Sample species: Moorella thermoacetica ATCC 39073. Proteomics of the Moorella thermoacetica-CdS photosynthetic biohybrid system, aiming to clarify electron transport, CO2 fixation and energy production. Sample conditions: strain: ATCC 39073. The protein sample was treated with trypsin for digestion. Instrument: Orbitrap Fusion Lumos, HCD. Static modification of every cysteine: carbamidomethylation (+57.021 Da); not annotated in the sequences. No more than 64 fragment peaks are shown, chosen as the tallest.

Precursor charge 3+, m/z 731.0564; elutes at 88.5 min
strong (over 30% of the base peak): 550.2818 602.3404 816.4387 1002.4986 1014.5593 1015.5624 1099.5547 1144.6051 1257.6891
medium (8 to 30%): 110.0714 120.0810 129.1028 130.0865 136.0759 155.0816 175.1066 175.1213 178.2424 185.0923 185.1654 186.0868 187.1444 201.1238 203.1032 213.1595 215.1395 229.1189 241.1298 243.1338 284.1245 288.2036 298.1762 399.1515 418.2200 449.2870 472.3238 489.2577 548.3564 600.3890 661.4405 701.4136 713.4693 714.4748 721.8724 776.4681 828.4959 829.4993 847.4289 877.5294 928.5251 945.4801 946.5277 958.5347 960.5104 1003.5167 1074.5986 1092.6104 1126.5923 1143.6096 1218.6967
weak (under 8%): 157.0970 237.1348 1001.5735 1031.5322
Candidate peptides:
* VLVHVLDTSQPGEDVLAGWR [0.99]
Calculated monoisotopic mass: 2190.1433 Da; Precursor mass error: +1.8 ppm; Backbone bonds with an ion: 14 of 19; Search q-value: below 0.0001; Source protein: GTPase Obg (obg, Q2RKZ8); Position in protein: 239-258; Measured neutral mass: 2190.147 Da
What each peak is: 110.0714: immonium H; 175.1213: y1; 185.1654: a2; 213.1595: b2; 284.1245: internal PGE; 399.1515: internal PGED; 418.2200: y3; 449.2870: b4; 489.2577: y4; 548.3564: b5; 550.2818: y10^2+; 602.3404: y5; 661.4405: b6; 701.4136: y6; 776.4681: b7; 816.4387: y7; 945.4801: y8; 1002.4986: y9; 1074.5986: b10-H2O; 1092.6104: b10; 1099.5547: y10
Probably mixed in: TTLEGEDLQALLR/2 at m/z 729.89, with 203.1032: b2; 288.2036: y2; 472.3238: y4; 713.4693: y6; 828.4959: y7; 1014.5593: y9; 1143.6096: y10